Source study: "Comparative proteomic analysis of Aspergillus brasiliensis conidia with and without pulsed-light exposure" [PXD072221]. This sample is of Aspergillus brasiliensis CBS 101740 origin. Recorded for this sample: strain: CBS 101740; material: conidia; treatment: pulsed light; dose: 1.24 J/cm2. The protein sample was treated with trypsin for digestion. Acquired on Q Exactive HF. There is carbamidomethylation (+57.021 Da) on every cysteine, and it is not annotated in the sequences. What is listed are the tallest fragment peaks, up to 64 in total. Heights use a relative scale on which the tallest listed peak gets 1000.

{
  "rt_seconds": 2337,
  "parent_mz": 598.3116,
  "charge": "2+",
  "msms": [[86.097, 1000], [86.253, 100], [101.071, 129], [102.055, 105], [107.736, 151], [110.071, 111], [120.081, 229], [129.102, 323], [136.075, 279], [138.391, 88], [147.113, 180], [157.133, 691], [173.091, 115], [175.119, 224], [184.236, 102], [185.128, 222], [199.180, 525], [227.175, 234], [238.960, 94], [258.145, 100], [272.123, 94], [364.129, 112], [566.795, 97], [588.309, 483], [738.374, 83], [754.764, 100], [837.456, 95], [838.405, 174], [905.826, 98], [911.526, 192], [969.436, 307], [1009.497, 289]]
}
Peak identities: 86.097: Imm-L/I, 136.075: Imm-Y, 175.119: y1, 199.180: a2, 227.175: b2, 588.309: y6, 838.405: y8, 969.436: y9
Peptide candidates:
1. LIMSYPASTGR (fairly confident)
Modifications: none
Elemental formula: C52H86N14O16S
Calculated mass: 1194.6067 Da
Precursor mass error: +1.6 ppm
Share of listed intensity explained: 45%
Bond coverage: 4 of 10
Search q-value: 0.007
Protein's organism: Aspergillus brasiliensis
Precursor neutral mass: 1194.609 Da